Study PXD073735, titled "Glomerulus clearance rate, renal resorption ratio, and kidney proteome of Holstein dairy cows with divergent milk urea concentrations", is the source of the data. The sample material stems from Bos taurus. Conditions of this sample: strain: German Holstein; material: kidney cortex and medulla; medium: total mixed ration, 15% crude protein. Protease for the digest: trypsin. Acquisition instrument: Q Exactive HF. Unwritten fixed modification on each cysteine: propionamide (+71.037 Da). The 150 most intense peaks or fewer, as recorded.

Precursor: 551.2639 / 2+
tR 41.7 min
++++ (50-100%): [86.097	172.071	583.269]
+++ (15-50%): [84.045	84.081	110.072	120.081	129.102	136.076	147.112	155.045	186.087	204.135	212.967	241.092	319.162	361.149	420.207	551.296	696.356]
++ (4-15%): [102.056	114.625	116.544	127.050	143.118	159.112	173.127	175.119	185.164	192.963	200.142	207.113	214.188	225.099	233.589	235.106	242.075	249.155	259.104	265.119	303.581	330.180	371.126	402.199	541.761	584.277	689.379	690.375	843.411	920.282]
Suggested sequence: GNSFLYTN[Deamidated]GK - near certain
Elemental formula: C49H72N12O17
Theoretical neutral mass: 1100.5138 Da
Explained intensity: 64%
Backbone bonds with an ion: 8 of 9
Protein: WD repeat-containing protein 1 (WDR1, Q2KJH4)
Observed mass: 1100.513 Da
Stretches of unproven order: G1-N2
Fragment annotation:
  147.112 y1
  204.135 y2
  319.162 y3
  420.207 y4
  583.269 y5
  696.356 y6
  843.411 y7
  172.071 b2
  259.104 b3
  129.102 y1-H2O
  402.199 y4-H2O
  155.045 b2-NH3
  241.092 b3-H2O
  242.075 b3-NH3
  207.113 int. SF-CO
  235.106 int. SF
  265.119 int. YT
  84.081 imm(K-NH3)
  86.097 imm(L/I)
  120.081 imm(F)
  136.076 imm(Y)
  584.277 y5+i